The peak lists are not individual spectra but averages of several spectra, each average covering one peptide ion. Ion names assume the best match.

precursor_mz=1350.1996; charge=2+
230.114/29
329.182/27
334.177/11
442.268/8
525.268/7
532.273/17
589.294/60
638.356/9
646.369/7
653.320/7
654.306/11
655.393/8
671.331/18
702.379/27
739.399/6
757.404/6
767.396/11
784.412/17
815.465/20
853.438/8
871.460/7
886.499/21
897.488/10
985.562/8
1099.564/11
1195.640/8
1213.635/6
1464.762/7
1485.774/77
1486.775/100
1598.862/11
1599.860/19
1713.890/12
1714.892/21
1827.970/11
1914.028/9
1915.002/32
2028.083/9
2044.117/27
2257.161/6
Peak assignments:
| m/z | ion |
|---|---|
| 532.273 | y6 |
| 589.294 | y7 +G |
| 702.379 | y8 +L |
| 815.465 | y9 +L |
| 886.499 | y10 +A |
| 230.114 | b2 +TQ |
| 329.182 | b3 +V |
| 442.268 | b4 +L |
| 671.331 | b6 +ND |
| 871.460 | b8 +IS |
| 1099.564 | b10 +LD |
| 653.320 | b6-H2O |
| 654.306 | b6-NH3 |
| 767.396 | b7-NH3 |
| 853.438 | b8-H2O |
Match: TQVLNDISLDIPS[Methyl]GQM[Oxidation]AALLGPSGSGK
Match confidence: probable, 90%
Modified residues: methylation on S13 and oxidation on M16 | Formula: C115H195N31O41S | Calculated monoisotopic mass: 2698.3847 Da

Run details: Taxon: Escherichia coli. Frag. method: HCD.